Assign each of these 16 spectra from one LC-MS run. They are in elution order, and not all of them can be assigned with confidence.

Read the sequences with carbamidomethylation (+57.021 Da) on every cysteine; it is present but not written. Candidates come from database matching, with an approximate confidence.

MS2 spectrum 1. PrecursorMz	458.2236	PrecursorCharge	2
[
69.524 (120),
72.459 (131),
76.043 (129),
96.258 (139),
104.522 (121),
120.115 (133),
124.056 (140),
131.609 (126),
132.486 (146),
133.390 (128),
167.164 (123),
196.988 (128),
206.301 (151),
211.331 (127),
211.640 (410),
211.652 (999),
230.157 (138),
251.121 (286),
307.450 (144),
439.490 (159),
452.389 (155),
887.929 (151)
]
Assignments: no assignments
Proposed sequence: no confident match

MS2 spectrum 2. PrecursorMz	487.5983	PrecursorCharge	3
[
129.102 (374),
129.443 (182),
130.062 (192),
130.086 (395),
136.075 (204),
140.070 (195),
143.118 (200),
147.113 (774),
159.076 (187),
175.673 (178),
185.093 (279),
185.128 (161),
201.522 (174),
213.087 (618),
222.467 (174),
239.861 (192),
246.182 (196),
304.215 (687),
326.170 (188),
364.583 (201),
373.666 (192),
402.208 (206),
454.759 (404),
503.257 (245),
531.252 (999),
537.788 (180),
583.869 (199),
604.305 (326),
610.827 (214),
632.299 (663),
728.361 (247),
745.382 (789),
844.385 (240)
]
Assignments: no assignments
Proposed sequence: no reliable match

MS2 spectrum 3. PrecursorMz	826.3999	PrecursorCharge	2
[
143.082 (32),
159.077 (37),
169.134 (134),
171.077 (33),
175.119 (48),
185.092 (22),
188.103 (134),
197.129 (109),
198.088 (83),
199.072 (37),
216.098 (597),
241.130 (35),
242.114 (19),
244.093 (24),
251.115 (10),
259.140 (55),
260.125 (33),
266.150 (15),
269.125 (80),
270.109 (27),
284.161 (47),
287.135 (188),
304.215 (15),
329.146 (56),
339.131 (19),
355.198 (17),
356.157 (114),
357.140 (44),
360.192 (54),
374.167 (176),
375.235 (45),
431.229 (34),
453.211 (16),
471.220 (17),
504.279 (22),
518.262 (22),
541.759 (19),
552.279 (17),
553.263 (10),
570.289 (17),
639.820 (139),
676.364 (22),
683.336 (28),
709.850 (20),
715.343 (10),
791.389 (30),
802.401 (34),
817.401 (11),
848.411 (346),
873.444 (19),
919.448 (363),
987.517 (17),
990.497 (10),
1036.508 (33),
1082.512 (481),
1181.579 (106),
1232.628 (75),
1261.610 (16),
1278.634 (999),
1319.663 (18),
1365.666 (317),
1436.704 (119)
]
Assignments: no assignments
Proposed sequence: not identified

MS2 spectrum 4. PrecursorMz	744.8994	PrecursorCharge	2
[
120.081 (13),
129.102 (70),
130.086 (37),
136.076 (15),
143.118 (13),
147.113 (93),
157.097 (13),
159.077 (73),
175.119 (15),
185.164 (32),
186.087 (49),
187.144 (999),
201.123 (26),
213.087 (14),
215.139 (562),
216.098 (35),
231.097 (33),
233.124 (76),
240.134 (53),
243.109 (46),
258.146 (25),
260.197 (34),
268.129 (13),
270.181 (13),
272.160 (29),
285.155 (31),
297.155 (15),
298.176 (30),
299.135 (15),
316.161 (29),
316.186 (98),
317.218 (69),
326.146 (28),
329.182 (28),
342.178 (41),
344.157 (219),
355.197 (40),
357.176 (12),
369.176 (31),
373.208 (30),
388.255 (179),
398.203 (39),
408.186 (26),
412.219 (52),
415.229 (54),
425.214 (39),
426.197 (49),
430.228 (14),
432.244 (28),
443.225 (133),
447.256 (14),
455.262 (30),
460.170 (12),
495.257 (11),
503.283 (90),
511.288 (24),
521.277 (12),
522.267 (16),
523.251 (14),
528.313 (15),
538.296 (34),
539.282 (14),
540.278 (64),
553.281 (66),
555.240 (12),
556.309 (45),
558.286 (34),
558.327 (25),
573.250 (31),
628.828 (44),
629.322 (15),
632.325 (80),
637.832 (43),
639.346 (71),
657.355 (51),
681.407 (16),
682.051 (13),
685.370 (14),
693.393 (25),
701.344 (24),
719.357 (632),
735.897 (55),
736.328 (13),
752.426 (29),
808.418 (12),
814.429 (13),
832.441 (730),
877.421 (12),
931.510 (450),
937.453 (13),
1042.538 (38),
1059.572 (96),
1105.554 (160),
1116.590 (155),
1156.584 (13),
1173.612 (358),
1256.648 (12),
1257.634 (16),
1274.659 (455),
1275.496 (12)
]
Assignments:
147.113,y1+
260.197,y2+
430.228,y7++
1116.590,y9+
1274.659,y11+
637.832,y11++
215.139,b2+
272.160,b3+
373.208,b4+
129.102,y1-H2O+
130.086,y1-NH3+
1256.648,y11-H2O+
1257.634,y11-NH3+
628.828,y11-H2O++
629.322,y11-NH3++
685.370,y12-H2O++
355.197,b4-H2O+
187.144,a2+
735.897,precursor-H2O++
357.176,internal DQI
Proposed sequence: TLGTKENDQIEIK
Confidence: tentative

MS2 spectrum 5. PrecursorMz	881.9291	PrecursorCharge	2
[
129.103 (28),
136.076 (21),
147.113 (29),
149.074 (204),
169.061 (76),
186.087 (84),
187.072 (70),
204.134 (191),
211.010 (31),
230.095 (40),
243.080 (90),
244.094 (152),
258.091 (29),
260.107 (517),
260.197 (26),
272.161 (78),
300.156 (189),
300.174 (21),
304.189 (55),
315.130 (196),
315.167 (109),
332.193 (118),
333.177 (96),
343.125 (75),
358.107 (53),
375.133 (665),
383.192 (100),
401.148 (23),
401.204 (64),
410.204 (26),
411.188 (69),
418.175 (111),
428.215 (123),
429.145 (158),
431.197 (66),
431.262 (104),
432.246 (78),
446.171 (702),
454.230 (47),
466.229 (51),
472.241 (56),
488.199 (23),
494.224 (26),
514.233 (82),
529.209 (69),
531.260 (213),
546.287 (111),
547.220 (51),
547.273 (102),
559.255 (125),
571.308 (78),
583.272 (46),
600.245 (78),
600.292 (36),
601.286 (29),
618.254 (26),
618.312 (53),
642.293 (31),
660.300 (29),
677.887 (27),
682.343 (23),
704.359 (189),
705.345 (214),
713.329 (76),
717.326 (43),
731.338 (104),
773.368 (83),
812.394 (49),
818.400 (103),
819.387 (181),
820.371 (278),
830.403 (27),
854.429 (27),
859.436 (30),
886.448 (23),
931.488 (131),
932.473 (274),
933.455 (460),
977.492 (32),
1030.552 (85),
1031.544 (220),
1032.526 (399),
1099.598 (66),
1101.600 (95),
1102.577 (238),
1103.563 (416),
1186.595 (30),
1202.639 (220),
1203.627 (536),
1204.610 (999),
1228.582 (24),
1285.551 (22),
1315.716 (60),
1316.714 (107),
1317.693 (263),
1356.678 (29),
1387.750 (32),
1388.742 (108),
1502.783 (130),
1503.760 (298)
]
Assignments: no assignments
Proposed sequence: unidentified

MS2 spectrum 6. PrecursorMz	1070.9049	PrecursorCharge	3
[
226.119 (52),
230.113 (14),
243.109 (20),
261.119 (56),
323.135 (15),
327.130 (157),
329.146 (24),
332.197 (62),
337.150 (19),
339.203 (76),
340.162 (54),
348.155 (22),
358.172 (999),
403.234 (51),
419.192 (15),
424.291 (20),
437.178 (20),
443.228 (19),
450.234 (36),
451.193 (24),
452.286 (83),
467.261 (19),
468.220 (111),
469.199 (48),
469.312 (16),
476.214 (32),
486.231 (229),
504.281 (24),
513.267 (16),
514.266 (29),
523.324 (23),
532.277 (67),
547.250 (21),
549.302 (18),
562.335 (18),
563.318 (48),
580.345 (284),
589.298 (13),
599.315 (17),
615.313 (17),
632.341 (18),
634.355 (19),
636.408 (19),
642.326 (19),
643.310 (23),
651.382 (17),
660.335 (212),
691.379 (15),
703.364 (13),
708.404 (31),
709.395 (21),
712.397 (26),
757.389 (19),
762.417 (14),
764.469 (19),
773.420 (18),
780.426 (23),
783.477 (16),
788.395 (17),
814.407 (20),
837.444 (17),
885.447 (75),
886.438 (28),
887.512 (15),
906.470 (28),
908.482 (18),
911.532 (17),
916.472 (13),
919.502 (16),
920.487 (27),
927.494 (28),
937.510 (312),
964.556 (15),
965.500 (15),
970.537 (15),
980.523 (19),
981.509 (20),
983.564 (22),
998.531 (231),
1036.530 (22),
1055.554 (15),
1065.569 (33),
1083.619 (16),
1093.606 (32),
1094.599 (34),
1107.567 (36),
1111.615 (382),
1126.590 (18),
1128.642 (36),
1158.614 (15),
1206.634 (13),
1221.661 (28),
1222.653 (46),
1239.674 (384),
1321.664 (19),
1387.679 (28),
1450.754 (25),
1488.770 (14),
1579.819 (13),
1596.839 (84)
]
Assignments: no assignments
Proposed sequence: none found

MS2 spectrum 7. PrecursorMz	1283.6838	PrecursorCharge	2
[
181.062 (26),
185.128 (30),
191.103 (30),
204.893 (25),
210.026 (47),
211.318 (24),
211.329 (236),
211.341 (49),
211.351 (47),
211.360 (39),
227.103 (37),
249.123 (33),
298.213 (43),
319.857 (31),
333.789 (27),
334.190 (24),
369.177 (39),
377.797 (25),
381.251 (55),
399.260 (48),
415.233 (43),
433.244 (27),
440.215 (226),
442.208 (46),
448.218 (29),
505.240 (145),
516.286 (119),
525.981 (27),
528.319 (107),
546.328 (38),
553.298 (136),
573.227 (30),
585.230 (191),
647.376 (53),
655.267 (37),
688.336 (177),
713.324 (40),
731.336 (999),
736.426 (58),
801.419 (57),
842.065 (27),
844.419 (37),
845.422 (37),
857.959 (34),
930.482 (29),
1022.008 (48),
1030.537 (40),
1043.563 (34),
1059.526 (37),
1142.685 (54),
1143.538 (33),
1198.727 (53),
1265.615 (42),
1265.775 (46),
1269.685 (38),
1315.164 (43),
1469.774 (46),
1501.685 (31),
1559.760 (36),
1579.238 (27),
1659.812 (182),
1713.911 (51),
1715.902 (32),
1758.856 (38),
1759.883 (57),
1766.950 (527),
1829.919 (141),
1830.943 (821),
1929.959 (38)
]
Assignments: no assignments
Proposed sequence: no reliable match

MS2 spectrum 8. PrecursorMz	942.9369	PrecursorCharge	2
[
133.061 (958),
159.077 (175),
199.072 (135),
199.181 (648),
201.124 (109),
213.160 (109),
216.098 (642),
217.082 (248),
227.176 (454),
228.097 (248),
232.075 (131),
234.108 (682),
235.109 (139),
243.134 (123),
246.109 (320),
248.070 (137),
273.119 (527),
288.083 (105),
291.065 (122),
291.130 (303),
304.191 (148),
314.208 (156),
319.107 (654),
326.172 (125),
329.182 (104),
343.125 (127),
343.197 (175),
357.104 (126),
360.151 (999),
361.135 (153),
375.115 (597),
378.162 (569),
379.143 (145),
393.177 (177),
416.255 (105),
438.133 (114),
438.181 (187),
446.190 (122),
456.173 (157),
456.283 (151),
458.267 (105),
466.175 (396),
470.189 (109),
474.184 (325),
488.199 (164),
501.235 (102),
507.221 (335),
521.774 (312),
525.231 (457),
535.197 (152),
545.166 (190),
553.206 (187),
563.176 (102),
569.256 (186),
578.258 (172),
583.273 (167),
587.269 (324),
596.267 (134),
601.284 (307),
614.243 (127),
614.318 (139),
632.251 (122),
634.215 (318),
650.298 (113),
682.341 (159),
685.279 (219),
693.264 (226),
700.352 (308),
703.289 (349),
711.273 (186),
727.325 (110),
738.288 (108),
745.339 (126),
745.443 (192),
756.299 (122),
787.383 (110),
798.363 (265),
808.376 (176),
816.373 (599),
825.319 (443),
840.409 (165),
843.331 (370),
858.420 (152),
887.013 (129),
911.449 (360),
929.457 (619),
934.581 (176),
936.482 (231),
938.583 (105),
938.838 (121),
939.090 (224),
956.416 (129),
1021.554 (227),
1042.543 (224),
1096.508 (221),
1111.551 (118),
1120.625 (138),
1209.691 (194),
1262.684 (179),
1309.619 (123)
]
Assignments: no assignments
Proposed sequence: unidentified

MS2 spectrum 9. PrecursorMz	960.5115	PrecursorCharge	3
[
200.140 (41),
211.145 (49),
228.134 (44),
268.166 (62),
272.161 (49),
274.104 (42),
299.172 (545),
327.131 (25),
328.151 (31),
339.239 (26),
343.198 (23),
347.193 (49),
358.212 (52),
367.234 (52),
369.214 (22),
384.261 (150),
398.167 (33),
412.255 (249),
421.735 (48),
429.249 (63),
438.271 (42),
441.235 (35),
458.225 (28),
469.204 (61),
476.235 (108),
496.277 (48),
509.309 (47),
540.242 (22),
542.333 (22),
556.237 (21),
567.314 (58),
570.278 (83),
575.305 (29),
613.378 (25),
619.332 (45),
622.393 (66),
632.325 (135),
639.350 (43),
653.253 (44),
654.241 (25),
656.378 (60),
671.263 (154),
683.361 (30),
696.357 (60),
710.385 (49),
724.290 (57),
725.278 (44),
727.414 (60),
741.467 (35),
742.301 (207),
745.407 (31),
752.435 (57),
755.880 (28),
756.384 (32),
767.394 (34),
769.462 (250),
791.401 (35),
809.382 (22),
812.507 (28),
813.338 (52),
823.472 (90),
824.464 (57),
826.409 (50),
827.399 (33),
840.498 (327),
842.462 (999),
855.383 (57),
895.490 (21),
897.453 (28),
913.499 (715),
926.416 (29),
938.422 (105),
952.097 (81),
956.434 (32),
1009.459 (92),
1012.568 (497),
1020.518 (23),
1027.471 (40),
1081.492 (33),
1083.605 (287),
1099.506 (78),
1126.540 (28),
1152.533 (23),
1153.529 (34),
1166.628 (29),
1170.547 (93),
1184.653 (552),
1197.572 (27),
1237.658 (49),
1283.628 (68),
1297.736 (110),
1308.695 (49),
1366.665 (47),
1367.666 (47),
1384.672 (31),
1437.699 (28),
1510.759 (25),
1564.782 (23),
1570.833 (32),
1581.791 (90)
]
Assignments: no assignments
Proposed sequence: not identified

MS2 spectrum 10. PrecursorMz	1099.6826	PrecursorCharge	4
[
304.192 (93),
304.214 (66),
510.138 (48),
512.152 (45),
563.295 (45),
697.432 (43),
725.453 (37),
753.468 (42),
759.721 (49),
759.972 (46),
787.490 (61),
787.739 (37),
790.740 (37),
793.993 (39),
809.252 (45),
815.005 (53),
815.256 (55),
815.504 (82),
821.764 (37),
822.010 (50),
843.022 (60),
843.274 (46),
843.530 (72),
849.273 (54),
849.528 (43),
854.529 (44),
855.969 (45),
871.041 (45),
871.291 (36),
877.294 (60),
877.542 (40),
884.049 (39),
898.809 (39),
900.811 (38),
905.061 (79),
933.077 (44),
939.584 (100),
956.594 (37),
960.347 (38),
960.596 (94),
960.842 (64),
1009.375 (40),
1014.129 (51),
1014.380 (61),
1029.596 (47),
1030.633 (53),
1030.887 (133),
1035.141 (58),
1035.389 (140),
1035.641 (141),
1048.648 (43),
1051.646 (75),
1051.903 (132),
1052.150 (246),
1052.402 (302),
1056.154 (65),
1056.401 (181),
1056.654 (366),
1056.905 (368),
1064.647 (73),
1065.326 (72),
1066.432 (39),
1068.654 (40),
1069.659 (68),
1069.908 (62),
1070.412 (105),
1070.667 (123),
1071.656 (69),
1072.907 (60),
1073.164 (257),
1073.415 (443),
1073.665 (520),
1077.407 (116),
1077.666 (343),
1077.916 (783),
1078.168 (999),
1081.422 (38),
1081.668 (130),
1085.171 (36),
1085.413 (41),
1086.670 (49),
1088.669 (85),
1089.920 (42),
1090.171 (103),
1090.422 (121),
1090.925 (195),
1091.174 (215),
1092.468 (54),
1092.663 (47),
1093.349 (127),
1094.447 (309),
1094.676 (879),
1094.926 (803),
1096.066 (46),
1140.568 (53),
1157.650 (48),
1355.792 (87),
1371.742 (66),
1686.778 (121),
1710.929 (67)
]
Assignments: no assignments
Proposed sequence: none found

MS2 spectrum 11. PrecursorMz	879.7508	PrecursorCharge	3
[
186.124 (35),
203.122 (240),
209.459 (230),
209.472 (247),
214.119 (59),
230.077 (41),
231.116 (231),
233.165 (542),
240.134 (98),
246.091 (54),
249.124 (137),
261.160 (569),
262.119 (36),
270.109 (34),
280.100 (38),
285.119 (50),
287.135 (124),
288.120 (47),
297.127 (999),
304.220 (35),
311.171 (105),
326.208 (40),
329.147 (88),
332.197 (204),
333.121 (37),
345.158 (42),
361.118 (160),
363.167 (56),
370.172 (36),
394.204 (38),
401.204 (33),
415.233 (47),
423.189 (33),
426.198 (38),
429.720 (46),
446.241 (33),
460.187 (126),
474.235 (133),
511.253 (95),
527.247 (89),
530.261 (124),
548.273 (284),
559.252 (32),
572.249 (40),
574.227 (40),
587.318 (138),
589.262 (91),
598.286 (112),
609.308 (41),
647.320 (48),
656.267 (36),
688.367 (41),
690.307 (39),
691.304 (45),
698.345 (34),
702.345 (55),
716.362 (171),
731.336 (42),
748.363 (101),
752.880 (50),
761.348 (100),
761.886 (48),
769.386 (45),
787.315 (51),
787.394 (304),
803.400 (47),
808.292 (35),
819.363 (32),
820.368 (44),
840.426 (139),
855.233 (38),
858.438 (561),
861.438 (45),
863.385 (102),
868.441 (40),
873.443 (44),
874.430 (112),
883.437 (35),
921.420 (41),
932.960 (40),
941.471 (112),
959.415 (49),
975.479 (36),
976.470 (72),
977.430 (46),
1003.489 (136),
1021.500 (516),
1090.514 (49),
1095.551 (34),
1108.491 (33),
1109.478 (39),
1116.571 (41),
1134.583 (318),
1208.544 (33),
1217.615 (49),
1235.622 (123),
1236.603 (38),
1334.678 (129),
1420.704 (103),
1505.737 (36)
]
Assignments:
297.127,y2+
261.160,b2+
332.197,b3+
548.273,b5+
716.362,b7+
787.394,b8+
858.438,b9+
1021.500,b10+
1134.583,b11+
1235.622,b12+
1420.704,b14+
415.233,b4-H2O+
530.261,b5-H2O+
698.345,b7-H2O+
769.386,b8-H2O+
840.426,b9-H2O+
1003.489,b10-H2O+
1116.571,b11-H2O+
1217.615,b12-H2O+
233.165,a2+
688.367,a7+
186.124,internal NV-CO
203.122,internal MV-CO
214.119,internal NV
230.077,internal DGG
231.116,internal MV
240.134,internal PAA
246.091,internal GGM
249.124,internal TF
262.119,internal FN
270.109,internal ATD-H2O
287.135,internal TGQ
288.120,internal ATD
311.171,internal PAAA
329.147,internal NVD
345.158,internal GGMV
361.118,internal DGGM
363.167,internal TFN
401.204,internal LATD
474.235,internal PAAAY
587.318,internal PAAAYI
Proposed sequence: FLATDPAAAYITGQTFNVDGGMVMF
Confidence: fairly confident
PTMs: none | Mass error: +0.6 ppm | Explained intensity: 67% | Order taken from the database: F1-L2, T4-D5, P6-A7, G13-Q14, T15-V23, M24-F25

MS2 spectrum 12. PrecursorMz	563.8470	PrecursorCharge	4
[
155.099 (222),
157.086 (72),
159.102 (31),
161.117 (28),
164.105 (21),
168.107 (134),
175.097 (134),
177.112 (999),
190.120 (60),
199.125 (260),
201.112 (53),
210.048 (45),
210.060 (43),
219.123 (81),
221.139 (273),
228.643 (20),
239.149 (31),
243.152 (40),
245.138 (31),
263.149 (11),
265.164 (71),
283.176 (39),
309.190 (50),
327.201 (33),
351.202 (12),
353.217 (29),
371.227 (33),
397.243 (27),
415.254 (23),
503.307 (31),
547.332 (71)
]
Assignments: no assignments
Proposed sequence: unknown

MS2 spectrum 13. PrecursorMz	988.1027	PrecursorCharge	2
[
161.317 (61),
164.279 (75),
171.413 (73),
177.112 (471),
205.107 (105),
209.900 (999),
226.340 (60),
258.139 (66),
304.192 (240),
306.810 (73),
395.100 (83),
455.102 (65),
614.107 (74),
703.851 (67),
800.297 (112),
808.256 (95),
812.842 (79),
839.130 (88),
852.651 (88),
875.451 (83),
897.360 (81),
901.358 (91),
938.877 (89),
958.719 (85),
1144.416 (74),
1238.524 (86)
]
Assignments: no assignments
Proposed sequence: no confident match

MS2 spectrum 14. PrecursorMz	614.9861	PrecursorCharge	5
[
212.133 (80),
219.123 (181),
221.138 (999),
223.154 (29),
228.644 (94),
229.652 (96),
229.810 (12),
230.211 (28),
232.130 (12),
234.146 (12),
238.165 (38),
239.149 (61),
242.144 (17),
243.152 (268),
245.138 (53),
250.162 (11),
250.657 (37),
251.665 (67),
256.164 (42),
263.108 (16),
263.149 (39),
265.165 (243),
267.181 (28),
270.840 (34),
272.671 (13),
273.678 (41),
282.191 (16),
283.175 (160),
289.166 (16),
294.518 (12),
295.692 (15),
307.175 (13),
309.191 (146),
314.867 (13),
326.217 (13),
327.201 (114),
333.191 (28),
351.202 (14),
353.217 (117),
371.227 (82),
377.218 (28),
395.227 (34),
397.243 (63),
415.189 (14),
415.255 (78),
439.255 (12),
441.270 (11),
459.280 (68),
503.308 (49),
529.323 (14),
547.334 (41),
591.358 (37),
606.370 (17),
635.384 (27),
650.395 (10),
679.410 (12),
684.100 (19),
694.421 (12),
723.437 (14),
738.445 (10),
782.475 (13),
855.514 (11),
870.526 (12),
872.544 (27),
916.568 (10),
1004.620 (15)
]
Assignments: no assignments
Proposed sequence: no peptide assigned

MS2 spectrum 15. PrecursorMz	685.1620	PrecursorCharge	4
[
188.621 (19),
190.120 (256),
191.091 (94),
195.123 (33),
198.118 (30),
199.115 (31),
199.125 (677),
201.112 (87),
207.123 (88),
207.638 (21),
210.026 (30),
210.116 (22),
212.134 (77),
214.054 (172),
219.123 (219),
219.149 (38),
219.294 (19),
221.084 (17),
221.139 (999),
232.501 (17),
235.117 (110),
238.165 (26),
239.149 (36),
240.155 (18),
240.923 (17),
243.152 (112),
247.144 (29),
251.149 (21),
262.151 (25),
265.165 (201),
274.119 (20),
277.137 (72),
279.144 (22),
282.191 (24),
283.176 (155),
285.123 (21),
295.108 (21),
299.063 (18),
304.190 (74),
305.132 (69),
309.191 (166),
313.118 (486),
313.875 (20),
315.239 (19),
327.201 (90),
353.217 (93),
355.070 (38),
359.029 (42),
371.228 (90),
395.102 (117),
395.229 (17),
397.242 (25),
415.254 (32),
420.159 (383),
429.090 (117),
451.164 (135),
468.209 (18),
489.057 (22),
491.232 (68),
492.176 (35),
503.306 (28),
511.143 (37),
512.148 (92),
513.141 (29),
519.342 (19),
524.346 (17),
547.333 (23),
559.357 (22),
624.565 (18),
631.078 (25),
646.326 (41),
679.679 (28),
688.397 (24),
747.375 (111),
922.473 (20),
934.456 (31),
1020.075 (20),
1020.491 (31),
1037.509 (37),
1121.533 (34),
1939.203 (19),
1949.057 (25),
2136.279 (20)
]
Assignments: no assignments
Proposed sequence: not identified

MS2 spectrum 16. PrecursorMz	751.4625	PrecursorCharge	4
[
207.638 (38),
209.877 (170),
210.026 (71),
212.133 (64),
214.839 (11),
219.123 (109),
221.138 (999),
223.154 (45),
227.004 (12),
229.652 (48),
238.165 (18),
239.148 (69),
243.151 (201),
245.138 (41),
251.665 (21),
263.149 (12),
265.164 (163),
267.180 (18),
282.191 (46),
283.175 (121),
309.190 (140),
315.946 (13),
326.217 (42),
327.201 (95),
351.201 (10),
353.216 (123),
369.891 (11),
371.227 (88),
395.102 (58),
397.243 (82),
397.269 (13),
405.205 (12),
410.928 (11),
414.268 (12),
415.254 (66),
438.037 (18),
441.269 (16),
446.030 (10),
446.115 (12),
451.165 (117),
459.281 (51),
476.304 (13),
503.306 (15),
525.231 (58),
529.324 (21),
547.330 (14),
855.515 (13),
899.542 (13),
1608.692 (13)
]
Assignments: no assignments
Proposed sequence: unidentified

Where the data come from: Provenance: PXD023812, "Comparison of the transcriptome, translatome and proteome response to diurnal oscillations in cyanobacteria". The sample was taken from Synechocystis sp. PCC 6803 substr. GT-I. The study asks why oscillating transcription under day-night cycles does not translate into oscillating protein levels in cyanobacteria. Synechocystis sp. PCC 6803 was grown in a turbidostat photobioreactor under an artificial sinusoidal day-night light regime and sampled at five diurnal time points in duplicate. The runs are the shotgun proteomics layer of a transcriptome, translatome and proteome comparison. Sample conditions: strain: PCC 6803 substrain GT-I; material: cells; medium: BG-11; setting: turbidostat photobioreactor, artificial day-night light regime, 7% CO2. The proteins were cleaved with trypsin. Fragmentation by HCD; spectra measured on Q Exactive HF.